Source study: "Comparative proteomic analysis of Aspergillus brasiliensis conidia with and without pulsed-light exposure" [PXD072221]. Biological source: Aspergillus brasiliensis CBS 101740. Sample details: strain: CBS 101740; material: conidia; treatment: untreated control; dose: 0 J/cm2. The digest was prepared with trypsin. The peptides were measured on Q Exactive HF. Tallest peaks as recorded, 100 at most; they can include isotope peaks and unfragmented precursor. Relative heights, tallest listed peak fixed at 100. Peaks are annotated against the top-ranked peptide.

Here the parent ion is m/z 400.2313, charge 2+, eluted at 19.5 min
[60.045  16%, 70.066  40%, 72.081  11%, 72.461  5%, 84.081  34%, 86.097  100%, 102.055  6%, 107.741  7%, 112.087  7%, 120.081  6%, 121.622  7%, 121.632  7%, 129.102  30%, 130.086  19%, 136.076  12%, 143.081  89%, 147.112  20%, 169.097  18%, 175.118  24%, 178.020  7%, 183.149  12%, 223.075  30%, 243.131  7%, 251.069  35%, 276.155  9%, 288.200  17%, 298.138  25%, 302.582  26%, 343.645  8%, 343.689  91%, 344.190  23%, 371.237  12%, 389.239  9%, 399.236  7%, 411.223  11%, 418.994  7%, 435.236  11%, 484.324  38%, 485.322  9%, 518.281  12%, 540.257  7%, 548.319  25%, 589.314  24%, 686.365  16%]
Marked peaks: [(147.112, "y1"), (276.155, "y2"), (389.239, "y3"), (518.281, "y4"), (589.314, "y5"), (686.365, "y6"), (343.689, "y6^2"), (411.223, "b4"), (129.102, "y1-18"), (130.086, "y1-17"), (183.149, "a2"), (169.097, "int. PA"), (243.131, "int. EI"), (298.138, "int. PAE"), (70.066, "P immonium"), (84.081, "K-17 immonium"), (86.097, "L/I immonium"), (102.055, "E immonium"), (344.190, "y6^2 13C")]
Hits: {"LPAEIEK": "very high"}
Modified residues: none
Theoretical neutral mass: 798.4487 Da
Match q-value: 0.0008
From protein: Citrate synthase (ASPBRDRAFT_45597, A0A1L9UC89)
Organism: Aspergillus brasiliensis
Residues whose order the peaks leave open: none